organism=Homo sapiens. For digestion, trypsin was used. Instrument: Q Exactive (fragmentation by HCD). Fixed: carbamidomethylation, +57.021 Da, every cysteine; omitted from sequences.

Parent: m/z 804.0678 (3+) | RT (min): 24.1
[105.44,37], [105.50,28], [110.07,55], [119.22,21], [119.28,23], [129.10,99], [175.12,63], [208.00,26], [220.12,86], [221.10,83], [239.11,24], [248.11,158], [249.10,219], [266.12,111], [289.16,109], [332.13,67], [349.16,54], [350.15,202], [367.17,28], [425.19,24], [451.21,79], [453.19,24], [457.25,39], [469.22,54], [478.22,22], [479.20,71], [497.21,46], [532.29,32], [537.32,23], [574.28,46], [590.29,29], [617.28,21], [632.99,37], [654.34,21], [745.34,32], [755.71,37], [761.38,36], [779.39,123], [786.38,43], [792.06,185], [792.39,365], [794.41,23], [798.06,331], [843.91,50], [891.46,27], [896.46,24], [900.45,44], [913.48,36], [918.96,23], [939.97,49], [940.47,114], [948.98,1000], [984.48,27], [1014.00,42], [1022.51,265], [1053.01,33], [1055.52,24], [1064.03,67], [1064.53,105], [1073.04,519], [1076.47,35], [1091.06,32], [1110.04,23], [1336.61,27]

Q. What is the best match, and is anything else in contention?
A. QHTFPLESYKHEPERLENR 99%

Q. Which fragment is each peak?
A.
* 175.12 = y1
* 289.16 = y2
* 913.48 = y7
* 457.25 = y7++
* 590.29 = y9++
* 654.34 = y10++
* 779.39 = y12++
* 843.91 = y13++
* 900.45 = y14++
* 948.98 = y15++
* 1022.51 = y16++
* 1073.04 = y17++
* 761.38 = y18+++
* 266.12 = b2
* 367.17 = b3
* 896.46 = y7-NH3
* 939.97 = y15-H2O++
* 1014.00 = y16-NH3++
* 1064.03 = y17-H2O++
* 1064.53 = y17-NH3++
* 248.11 = b2-H2O
* 249.10 = b2-NH3
* 349.16 = b3-H2O
* 350.15 = b3-NH3
* 497.21 = b4-NH3
* 1053.01 = b17-NH3++
* 1110.04 = b18-NH3++
* 798.06 = prec-H2O+++
* 221.10 = internal-HT-H2O
* 239.11 = internal-HT
* 110.07 = Imm-H